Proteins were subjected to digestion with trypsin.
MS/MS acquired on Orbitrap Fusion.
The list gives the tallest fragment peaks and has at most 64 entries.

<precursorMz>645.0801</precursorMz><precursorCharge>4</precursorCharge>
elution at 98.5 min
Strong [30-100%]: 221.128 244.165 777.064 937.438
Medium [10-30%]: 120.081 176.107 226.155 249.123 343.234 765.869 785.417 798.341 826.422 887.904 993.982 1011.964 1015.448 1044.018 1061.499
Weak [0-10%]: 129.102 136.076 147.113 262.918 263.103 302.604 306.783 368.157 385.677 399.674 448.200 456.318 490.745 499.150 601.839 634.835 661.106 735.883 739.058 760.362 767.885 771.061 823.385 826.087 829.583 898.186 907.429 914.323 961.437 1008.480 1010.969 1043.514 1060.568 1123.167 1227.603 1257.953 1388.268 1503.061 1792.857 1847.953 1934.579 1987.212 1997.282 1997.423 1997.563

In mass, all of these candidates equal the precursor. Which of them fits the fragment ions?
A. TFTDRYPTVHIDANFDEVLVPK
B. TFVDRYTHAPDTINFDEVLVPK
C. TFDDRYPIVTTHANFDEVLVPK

Best fit: C

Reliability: 0.99
Annotated peaks:
Imm-F	120.081
y1-H2O	129.102
Imm-Y	136.076
y1	147.113
a2	221.128
y2-H2O	226.155
y2	244.165
b2	249.123
internal FD	263.103
y3	343.234
b6(2+)	399.674
b7(2+)	448.200
y4	456.318
y11(2+)	634.835
y13(2+)	735.883
y20(3+)	777.064
y14(2+)	785.417
b6	798.341
y21(3+)	826.087
y21(3+) iso1	826.422
b8	1008.480
b17(2+)	1011.964
y9	1060.568
b18(2+)	1061.499